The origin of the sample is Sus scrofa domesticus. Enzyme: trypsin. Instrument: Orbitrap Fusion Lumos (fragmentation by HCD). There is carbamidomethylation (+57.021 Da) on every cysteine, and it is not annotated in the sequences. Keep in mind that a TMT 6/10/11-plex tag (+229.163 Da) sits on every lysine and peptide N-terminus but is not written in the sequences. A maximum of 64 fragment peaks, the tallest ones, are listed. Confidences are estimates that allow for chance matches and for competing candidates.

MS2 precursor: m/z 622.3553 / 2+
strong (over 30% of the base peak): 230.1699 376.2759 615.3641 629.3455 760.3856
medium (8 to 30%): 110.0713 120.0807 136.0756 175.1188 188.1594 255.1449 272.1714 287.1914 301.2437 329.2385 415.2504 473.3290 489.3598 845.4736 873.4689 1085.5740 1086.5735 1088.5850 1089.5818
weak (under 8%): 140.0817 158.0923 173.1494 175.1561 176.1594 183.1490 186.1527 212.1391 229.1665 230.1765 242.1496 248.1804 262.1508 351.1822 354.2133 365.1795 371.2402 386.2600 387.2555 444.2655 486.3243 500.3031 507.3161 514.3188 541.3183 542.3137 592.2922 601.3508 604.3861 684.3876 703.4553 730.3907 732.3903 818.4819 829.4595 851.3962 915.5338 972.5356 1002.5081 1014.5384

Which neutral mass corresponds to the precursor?
1242.696 Da, calculated as (m/z − 1.00728) × 2.

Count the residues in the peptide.
Length: 9 residues.

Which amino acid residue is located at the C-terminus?
Arginine, symbol R.

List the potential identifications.
GQVDMLVPR
Chance of being right: 99%

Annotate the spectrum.
175.1188 = y1 +R | 272.1714 = y2 +P | 371.2402 = y3 +V | 615.3641 = y5 +ML | 730.3907 = y6 +D | 829.4595 = y7 +V | 287.1914 = b1 +G | 415.2504 = b2 +Q | 514.3188 = b3 +V | 629.3455 = b4 +D | 760.3856 = b5 +M | 873.4689 = b6 +L | 972.5356 = b7 +V | 158.0923 = y1-NH3 | 255.1449 = y2-NH3 | 354.2133 = y3-NH3 | 387.2555 = a2 | 486.3243 = a3 | 601.3508 = a4 | 732.3903 = a5 | 845.4736 = a6 | 230.1699 = cleaved tag

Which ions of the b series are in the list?
b1, b2, b3, b4, b5, b6 and b7.

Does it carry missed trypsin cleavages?
Missed sites: 0.